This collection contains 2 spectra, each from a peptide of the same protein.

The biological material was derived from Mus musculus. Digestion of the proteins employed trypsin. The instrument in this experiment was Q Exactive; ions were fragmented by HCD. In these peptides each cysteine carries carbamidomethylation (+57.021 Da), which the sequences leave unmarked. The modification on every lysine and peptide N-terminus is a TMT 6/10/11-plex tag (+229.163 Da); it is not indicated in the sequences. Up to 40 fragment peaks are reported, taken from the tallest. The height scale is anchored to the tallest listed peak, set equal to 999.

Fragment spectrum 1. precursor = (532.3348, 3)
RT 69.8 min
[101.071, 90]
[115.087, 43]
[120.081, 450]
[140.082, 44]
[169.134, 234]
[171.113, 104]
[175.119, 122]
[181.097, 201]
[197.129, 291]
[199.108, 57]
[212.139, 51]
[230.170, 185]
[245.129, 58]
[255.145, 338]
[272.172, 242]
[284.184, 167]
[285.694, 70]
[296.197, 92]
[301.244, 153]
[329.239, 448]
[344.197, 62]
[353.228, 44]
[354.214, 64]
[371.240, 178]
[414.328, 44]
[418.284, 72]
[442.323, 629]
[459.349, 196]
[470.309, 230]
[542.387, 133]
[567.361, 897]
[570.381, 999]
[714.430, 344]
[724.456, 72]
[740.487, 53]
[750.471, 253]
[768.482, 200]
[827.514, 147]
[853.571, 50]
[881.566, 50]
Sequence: VLQPTIFPVVPR
Match probability: 0.99
Annotated peaks:
101.071 → imm Q
120.081 → imm F
169.134 → internal PV-28
171.113 → internal PT-28
175.119 → y1
181.097 → internal PT-18
197.129 → internal PV
199.108 → internal PT
230.170 → tag ion
245.129 → internal FP
255.145 → y2-17
272.172 → y2
284.184 → y5^2
296.197 → internal PVV
301.244 → a1
329.239 → b1
344.197 → internal FPV
353.228 → y3-18
354.214 → y3-17
371.240 → y3
414.328 → a2
442.323 → b2
470.309 → y4
542.387 → a3
567.361 → y5
570.381 → b3
714.430 → y6
740.487 → a5
750.471 → b5-18
768.482 → b5
827.514 → y7
853.571 → a6
881.566 → b6

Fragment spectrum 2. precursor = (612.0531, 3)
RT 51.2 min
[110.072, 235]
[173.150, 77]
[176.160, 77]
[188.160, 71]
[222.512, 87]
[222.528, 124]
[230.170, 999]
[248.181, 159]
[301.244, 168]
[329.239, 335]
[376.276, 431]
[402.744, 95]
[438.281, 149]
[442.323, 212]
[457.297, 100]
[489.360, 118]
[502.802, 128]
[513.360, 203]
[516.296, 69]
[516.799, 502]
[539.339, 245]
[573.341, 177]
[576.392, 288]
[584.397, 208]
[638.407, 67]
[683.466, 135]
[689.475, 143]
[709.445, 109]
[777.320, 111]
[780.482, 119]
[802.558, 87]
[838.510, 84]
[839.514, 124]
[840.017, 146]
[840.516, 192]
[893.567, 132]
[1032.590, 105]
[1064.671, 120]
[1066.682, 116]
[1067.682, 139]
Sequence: KCGVEIISLK
Match probability: 0.99
Annotated peaks:
230.170 → tag ion
376.276 → y1
402.744 → b3^2
457.297 → y6-18^2
489.360 → y2
516.799 → b5^2
573.341 → b6^2
576.392 → y3
689.475 → y4
802.558 → y5
1032.590 → b5
Apparently also in the isolation window: VLAAVYK (2+, m/z 611.40): b2 442.323, b3 513.360, y2 539.339, b4 584.397, y3 638.407, b5 683.466, y4 709.445, y5 780.482, y6 893.567

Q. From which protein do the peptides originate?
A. Long-chain-fatty-acid--CoA ligase 1 (Acsl1, P41216).

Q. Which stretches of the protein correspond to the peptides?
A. KCGVEIISLK (241-250), VLQPTIFPVVPR (358-369).

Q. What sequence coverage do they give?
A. 3% of the protein: 22 of 699 residues.